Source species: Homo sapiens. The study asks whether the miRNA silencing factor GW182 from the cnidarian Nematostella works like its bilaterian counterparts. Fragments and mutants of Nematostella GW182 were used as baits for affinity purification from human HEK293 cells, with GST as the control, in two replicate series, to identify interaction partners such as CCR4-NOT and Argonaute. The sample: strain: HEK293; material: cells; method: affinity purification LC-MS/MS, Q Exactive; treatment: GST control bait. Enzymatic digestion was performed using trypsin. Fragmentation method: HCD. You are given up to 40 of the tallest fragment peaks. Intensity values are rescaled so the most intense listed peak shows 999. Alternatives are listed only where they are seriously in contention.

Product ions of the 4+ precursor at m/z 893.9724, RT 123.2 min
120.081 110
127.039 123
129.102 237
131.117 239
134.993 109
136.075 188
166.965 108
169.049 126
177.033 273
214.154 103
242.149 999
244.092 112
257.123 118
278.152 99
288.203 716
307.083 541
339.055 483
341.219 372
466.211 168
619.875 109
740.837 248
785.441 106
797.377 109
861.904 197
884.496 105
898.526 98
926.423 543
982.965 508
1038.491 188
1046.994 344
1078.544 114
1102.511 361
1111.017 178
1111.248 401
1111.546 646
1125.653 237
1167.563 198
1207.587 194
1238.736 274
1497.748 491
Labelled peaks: y2 +MK (278.152) | y4 +GM (466.211) | y11 (1207.587) | y14^2 +GSE (740.837) | y15^2 +L (797.377) | y16^2 +E (861.904) | y17^2 +E (926.423) | y18^2 +I (982.965) | y19^2 +Q (1046.994) | y20^2 +Q (1111.017) | y21^2 +L (1167.563) | b2 +IQ (242.149) | b3 +V (341.219) | b10 (1125.653) | b11 +L (1238.736) | b11^2 (619.875) | y1-H2O (129.102) | y19-NH3^2 (1038.491) | y20-NH3^2 (1102.511) | a2 (214.154) | int(QQ) (257.123)
Best match: IQVLTDKIDVLLQQIEELGSEGKVEEAQGMMK isolated at M+1, probability 90%
PTMs: none
Elemental formula: C154H263N39O53S2
Bonds covered: 14 of 31
Protein: Luc7-like protein 3 (LUC7L3, O95232)
Protein positions: 129-160
Taxon: Homo sapiens
Measured neutral mass: 3571.860 Da (M+1 peak)
Order taken from the database: I1-Q2, L4-V10, G19-E21, G22-Q28, G29-M30, M31-K32